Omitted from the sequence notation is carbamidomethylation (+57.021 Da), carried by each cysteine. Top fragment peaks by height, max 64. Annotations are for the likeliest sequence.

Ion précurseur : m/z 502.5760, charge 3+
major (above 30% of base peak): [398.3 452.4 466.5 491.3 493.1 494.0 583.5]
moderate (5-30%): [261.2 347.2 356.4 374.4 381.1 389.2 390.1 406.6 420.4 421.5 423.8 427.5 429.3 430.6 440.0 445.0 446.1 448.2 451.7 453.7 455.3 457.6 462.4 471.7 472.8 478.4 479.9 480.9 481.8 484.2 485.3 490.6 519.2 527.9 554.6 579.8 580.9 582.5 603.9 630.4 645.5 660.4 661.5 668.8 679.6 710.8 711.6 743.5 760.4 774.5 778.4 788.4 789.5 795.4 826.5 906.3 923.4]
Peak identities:
- 583.5: y5
- 398.3: b6++
- 452.4: y4
- 462.4: b7++
- 603.9: y10++ or b10-H2O++
- 660.4: y11++
- 711.6: y6
- 478.4: y8++
- 795.4: b6
- 527.9: b8++
- 923.4: b7
- 778.4: b6-NH3
- 826.5: y7
- 356.4: y6++
Rank 1: WLHNEDQMAVEK(+6.02)
Confidence in the match: 99%
Not ruled out: nothing close
Precursor mass error: -0.9 ppm
Intensity explained: 21%
From protein: Transaldolase (Taldo1, Q93092)
Species: Mus musculus
Observed mass: 1504.706 Da
Stretches of unproven order: L2-N4, A9-K12

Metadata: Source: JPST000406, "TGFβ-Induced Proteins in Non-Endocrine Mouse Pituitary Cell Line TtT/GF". Species sampled: Mus musculus. Recorded for this sample: strain: TtT/GF; material: cultured cells; silac mix: vehicle (light) and SB431542 TGFβ receptor I inhibitor (heavy); fraction: fraction 7. enzyme=trypsin. For these measurements the instrument was LTQ Orbitrap. Expect fragment mass errors of up to 0.5 m/z.